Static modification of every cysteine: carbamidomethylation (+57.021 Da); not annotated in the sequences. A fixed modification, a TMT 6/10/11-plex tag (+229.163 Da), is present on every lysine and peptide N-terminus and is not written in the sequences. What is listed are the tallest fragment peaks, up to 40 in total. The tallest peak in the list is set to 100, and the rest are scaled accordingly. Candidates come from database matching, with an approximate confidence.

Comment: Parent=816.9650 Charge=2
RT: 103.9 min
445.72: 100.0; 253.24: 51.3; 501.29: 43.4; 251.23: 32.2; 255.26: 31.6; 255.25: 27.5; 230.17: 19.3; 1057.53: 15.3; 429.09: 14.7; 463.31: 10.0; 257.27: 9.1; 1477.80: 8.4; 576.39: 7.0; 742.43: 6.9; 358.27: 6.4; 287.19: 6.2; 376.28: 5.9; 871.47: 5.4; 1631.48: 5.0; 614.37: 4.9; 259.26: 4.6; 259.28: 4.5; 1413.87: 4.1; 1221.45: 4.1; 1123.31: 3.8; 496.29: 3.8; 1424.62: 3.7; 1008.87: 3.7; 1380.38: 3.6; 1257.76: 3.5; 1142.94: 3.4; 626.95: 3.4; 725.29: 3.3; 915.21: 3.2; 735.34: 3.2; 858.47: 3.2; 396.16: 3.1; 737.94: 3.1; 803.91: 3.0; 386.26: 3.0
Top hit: GVDIQEADISK
Assignment confidence: very strong
Mods: only the fixed ones
Formula: C65[13C]8H123N15[15N]2O24
Monoisotopic mass: 1631.9136 Da
Explained intensity: 28%
Cleavages seen: 9 of 10
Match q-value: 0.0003
Residues whose order the peaks leave open: A7-D8
Annotated peaks:
230.17,cleaved tag
287.19,b1+
358.27,a2+
376.28,y1+
386.26,b2+
463.31,y2+
501.29,b3+
576.39,y3+
614.37,b4+
742.43,b5+
871.47,b6+
1057.53,b8+

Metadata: This sample is of Cyprinodon variegatus origin. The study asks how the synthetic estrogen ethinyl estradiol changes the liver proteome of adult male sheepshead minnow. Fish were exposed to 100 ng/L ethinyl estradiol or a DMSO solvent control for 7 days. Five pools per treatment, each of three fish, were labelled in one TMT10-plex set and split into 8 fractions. Digestion of the proteins employed trypsin. The mass spectrometer used for acquisition was LTQ Orbitrap Elite.